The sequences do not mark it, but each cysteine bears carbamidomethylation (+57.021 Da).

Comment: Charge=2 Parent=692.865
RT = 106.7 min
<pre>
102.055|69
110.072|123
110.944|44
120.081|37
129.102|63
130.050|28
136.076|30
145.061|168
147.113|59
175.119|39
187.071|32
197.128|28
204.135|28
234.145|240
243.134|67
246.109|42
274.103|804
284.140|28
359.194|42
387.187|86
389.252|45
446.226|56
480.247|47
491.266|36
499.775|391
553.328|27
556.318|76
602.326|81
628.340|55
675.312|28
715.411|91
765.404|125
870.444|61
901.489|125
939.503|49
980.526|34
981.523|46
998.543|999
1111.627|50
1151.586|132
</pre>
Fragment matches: y8 at 998.54 | b3 at 274.10 | y8^2+ at 499.78 | y2 at 234.15 | b2 at 145.06 | b10 at 1151.59 | int PWLRPD at 765.40 | y7 at 901.49 | y6 at 715.41 | b4 at 387.19 | y5 at 602.33 | y9^2+ at 556.32 | E immonium at 102.06 | int EL at 243.13 | y1-H2O at 129.10 | y1 at 147.11 | y4 at 446.23 | y9 at 1111.63 | b8 at 939.50 | y8-NH3 at 981.52 | a3 at 246.11 | a4 at 359.19 | y8-NH3^2+ at 491.27 | y8-H2O at 980.53 | int GE at 187.07 | int PW at 284.14 | int PWLR at 553.33
ID: SGELPWLRPDSK
Reliability: 0.95
Calculated mass: 1383.7147 Da
Matched intensity: 87%
Backbone bonds with an ion: 9 of 11
Taxon: Gallus gallus
Measured neutral mass: 1383.715 Da

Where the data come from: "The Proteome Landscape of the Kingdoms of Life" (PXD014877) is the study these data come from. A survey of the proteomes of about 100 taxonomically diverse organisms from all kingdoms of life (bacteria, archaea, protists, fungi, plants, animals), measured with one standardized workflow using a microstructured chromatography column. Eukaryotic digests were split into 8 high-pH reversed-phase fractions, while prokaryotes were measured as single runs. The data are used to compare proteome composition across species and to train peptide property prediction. Digestion protease: trypsin. The measurements used Q Exactive as the mass spectrometer and HCD for fragmentation.